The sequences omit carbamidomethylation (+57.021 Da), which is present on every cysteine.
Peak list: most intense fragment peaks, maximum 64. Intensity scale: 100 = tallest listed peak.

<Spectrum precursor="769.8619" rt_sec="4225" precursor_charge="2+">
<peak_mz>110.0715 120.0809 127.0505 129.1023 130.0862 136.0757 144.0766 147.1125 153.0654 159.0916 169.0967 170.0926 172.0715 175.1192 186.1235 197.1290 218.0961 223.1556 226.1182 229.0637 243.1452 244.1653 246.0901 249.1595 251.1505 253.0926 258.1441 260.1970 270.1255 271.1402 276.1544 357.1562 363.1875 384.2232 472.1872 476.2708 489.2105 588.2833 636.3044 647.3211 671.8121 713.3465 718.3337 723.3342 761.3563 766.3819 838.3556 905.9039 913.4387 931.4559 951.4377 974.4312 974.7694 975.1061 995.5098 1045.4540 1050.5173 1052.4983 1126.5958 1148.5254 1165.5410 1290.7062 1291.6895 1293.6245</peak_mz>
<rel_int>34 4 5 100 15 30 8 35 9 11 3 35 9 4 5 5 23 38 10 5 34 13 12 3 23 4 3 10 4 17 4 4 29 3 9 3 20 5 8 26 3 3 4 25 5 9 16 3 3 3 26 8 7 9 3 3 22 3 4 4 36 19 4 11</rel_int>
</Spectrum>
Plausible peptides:
1. NMKDVLDSCISEK (high, 99%)
PTMs: only the fixed ones
Formula: C62H107N17O24S2
Calculated monoisotopic mass: 1537.7116 Da
From protein: C2H2-type domain-containing protein (NEMVEDRAFT_v1g201344, A7RS72)
Location: 1091-1103
Organism: Nematostella vectensis
Order not fixed by the main ion series: N1-M2
Peak annotations:
y1-H2O 129.1023
y1-NH3 130.0862
y1 147.1125
a2 218.0961
b2-NH3 229.0637
b2 246.0901
y2-H2O 258.1441
y2 276.1544
b3-NH3 357.1562
y3 363.1875
b4-NH3 472.1872
y4 476.2708
b4 489.2105
b5 588.2833
y5 636.3044
y11^2 647.3211
y6 723.3342
precursor-NH3^2 761.3563
y7 838.3556
y8 951.4377
b9-H2O 1045.4540
y9 1050.5173
y10-NH3 1148.5254
y10 1165.5410
y11 1293.6245

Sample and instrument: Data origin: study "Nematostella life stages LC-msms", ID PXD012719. The sample under study is from Nematostella vectensis. Protein digestion was performed with trypsin. Which instrument and fragmentation? Q Exactive and HCD.